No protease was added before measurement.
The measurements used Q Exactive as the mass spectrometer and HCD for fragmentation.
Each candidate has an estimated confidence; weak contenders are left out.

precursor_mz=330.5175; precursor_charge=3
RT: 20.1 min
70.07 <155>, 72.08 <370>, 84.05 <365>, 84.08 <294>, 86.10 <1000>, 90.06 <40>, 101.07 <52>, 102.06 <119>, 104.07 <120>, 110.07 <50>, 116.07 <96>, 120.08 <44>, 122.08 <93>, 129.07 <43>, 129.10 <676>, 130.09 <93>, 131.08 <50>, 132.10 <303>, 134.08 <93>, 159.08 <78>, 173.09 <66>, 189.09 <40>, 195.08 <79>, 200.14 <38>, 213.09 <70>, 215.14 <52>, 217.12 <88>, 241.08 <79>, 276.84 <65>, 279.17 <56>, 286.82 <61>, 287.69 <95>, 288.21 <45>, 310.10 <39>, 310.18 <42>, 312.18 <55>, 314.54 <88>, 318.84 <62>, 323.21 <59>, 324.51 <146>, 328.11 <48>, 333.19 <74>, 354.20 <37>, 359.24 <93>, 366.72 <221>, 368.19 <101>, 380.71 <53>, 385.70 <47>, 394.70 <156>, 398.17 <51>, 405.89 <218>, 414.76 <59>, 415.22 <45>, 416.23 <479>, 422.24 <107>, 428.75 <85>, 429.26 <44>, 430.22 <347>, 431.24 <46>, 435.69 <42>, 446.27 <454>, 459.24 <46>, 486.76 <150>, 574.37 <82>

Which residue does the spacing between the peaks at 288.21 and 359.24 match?
The peaks are 71.03 apart, matching alanine (A) with residue mass 71.04.

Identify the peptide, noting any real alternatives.
QESAKSARL
Confidence: confident

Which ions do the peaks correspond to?
* 132.10 = y1
* 288.21 = y2
* 359.24 = y3
* 446.27 = y4
* 574.37 = y5
* 287.69 = y5^2
* 323.21 = y6^2
* 366.72 = y7^2
* 279.17 = y5-NH3^2
* 422.24 = y8-H2O^2
* 241.08 = b2-NH3
* 328.11 = b3-NH3
* 398.17 = b4-H2O
* 101.07 = a1
* 324.51 = precursor-H2O^3
* 84.05 = immonium E-H2O
* 84.08 = immonium K-NH3
* 86.10 = immonium L/I
* 102.06 = immonium E